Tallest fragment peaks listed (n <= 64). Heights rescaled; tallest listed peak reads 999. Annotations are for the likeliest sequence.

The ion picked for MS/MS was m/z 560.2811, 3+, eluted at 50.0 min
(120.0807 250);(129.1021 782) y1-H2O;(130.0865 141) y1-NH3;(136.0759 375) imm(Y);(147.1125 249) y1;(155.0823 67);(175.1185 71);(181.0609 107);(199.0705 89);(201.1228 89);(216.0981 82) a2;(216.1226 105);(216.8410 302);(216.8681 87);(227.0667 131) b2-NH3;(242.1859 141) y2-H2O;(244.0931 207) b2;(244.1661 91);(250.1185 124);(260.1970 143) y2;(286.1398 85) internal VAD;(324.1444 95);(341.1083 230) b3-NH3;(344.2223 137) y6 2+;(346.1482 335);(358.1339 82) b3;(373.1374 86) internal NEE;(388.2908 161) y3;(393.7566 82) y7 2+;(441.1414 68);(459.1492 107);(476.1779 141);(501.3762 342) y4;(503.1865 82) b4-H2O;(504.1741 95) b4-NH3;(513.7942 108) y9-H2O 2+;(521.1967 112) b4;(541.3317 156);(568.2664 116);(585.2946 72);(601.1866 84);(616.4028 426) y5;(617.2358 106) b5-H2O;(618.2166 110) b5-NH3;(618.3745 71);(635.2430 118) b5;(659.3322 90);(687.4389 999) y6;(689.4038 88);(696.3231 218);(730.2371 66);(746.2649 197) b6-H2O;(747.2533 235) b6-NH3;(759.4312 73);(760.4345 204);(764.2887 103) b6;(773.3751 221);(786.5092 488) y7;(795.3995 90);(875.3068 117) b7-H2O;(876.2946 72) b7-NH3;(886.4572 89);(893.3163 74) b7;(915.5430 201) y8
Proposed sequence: QDNYNEEVADLKLK
Probability: 0.99
Source protein: Activating signal cointegrator 1 complex subunit 3 (Ascc3, E9PZJ8); Precursor neutral mass: 1677.821 Da

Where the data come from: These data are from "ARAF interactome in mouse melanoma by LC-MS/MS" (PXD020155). Taxonomy: Mus musculus. The sample: strain: NRAS-mutated mouse melanoma cells; material: cultured melanoma cells; medium: HAM F-12 with 10% fetal bovine serum; extract: anti-ARAF immunoprecipitation, on-bead tryptic digest. Peptides were produced with trypsin as the protease. MS/MS on Q Exactive HF-X, fragmentation by HCD.